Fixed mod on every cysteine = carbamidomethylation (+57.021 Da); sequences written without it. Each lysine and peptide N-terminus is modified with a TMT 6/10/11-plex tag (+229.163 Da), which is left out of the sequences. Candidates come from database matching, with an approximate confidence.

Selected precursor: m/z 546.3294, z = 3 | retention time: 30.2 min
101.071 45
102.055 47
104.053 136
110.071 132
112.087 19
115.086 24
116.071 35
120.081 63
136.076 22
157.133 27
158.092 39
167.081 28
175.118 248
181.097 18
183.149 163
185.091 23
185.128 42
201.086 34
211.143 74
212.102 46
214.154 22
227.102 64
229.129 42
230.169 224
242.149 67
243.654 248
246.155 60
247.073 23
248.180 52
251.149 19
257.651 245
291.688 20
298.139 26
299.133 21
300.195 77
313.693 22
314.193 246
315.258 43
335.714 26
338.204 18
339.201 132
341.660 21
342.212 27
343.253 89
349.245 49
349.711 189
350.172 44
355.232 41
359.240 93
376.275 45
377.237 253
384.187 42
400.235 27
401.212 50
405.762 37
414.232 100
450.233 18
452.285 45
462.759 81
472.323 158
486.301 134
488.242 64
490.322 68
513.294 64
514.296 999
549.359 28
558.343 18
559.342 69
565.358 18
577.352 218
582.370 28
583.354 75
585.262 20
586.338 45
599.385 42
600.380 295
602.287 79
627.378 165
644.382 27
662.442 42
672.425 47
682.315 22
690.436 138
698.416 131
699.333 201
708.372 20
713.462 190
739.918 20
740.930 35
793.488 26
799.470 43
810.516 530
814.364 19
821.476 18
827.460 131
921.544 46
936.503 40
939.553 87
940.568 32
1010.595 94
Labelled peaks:
mz,ion
175.118,y1
246.155,y2
359.240,y3
472.323,y4
600.380,y5
713.462,y6
810.516,y7
405.762,y7(2+)
939.553,y8
1010.595,y9
377.237,b1
514.296,b2
257.651,b2(2+)
627.378,b3
314.193,b3(2+)
698.416,b4
349.711,b4(2+)
827.460,b5
414.232,b5(2+)
462.759,b6(2+)
158.092,y1-NH3
229.129,y2-NH3
342.212,y3-NH3
583.354,y5-NH3
793.488,y7-NH3
921.544,y8-H2O
349.245,a1
486.301,a2
599.385,a3
157.133,int. LA-CO
183.149,int. PL-CO
185.128,int. LA
201.086,int. AE
211.143,int. PL
214.154,int. LQ-CO
227.102,int. EP
242.149,int. LQ
251.149,int. HL
298.139,int. AEP
339.201,int. PLQ
355.232,int. LQL
452.285,int. PLQL
101.071,Q immonium
102.055,E immonium
110.071,H immonium
112.087,R-NH3 immonium
120.081,F immonium
230.169,intact tag
Leading candidate: FHLAEPLQLLAR (confident, 99%)
Mods: only the fixed ones
Theoretical neutral mass: 1635.9664 Da
Matched intensity: 70%
Backbone bonds with an ion: 11 of 11
Measured neutral mass: 1635.966 Da
Residues the ladder does not order: none
Probably co-isolated: LFSLMDPNSPER [z=3] - y3 401.212, y4 488.242, b2 490.322, b3 577.352, y5 602.287, b4 690.436, y7 814.364, b5 821.476, b6 936.503

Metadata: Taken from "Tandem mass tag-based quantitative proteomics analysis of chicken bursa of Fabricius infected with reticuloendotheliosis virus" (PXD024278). organism=Gallus gallus. Recorded for this sample: strain: specific-pathogen-free chicken; material: bursa of Fabricius; fraction: 5. Digested with trypsin. For these measurements the instrument was Q Exactive Plus and fragmentation was done by HCD.